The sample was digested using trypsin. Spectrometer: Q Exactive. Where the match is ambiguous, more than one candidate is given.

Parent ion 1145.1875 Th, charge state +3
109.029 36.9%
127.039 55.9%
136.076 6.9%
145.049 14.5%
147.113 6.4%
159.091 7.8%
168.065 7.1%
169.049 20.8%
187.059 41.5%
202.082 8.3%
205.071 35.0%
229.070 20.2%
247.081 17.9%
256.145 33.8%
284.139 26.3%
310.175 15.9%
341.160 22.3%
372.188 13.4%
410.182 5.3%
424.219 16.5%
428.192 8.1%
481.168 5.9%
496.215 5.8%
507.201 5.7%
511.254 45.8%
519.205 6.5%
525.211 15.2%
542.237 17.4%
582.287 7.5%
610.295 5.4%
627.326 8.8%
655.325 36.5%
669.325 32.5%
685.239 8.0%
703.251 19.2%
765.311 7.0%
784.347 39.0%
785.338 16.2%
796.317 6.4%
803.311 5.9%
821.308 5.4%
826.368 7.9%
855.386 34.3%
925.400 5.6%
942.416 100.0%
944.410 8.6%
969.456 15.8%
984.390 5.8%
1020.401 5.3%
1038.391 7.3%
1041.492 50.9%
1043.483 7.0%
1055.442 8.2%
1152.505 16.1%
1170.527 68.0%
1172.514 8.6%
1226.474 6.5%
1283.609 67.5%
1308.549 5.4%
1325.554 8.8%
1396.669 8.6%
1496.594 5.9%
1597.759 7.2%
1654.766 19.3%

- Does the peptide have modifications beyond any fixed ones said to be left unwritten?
  No, nothing to report.

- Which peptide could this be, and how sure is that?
  TSNSGSGETYAGNVGNPWGSNIIEVSADSASNYK
Match confidence: confident

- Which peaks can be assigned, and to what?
  136.076,imm(Y)
147.113,y1
159.091,imm(W)
202.082,int SN
256.145,int PW-CO
284.139,int PW
310.175,y2
341.160,int PWG
372.188,int GSNI
424.219,y3
428.192,y8²⁺
511.254,y4
542.237,int PWGSN
582.287,y5
669.325,y6
703.251,b8-NH3
784.347,y7
803.311,b9-H2O
855.386,y8
925.400,y9-NH3
942.416,y9
969.456,y18²⁺
984.390,b10
1038.391,b11-NH3
1041.492,y10
1055.442,b11
1152.505,y11-H2O
1170.527,y11
1226.474,b13
1283.609,y12
1308.549,b14-NH3
1325.554,b14
1396.669,y13
1597.759,y15
1654.766,y16

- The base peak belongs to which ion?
  At m/z 942.416: y9, corresponding to the last 9 residues (SADSASNYK), charge 1+.

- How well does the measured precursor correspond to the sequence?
  theoretical_mz=1145.1853; error=+1.9 ppm.

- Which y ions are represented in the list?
  y1, y2, y3, y4, y5, y6, y7, y8, y9, y10, y11, y12, y13, y15, y16 and y18.

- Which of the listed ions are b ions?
  b10, b11, b13 and b14.